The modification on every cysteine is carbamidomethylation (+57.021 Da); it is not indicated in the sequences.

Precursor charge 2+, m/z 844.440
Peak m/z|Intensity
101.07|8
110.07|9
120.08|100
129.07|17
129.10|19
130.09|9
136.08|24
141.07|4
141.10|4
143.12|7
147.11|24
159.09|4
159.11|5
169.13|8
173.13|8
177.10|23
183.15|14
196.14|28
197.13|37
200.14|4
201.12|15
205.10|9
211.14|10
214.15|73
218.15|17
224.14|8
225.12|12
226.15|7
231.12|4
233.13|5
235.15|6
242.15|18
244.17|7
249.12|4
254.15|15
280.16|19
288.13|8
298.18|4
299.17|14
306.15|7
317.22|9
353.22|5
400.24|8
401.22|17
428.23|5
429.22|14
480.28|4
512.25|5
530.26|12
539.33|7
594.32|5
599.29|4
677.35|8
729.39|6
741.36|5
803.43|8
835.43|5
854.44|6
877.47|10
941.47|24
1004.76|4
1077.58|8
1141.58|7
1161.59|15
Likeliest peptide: QLGFTSISLM(+15.99)NYVAK
Probability: 99%
Modifications: oxidation on M10 | Monoisotopic mass: 1686.8651 Da | Backbone bonds with an ion: 10 of 14 | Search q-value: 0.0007 | Protein: Uncharacterized protein (DASC09_042660, A0AAV5QQE0) | Stretches of unproven order: Q1-L2, F4-I7
Fragment assignments:
* 101.07 = a1
* 120.08 = imm(F)
* 129.10 = y1-H2O
* 130.09 = y1-NH3
* 136.08 = imm(Y)
* 147.11 = y1
* 177.10 = internal GF-CO
* 200.14 = y2-H2O
* 201.12 = y2-NH3
* 205.10 = internal GF
* 214.15 = a2
* 218.15 = y2
* 224.14 = b2-H2O
* 225.12 = b2-NH3
* 242.15 = b2
* 249.12 = internal FT
* 288.13 = internal GFT-H2O
* 299.17 = b3
* 306.15 = internal GFT
* 317.22 = y3
* 428.23 = b4-H2O
* 429.22 = b4-NH3
* 480.28 = y4
* 530.26 = b5-NH3
* 594.32 = y5
* 729.39 = b7-H2O
* 741.36 = y6
* 835.43 = p-H2O^2+
* 854.44 = y7
* 877.47 = y8-CH4SO
* 941.47 = y8

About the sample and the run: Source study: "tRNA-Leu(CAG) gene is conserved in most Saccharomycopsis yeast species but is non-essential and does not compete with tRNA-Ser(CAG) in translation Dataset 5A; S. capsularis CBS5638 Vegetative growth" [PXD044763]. The sample comes from Saccharomycopsis capsularis. The sample: strain: CBS5638; material: cells; time: 3 days (vegetative growth); medium: YPD agar. The enzyme used for digestion was trypsin. Tandem mass spectra were obtained on Q Exactive. Charge deconvolution was applied to those fragments whose charge was readable.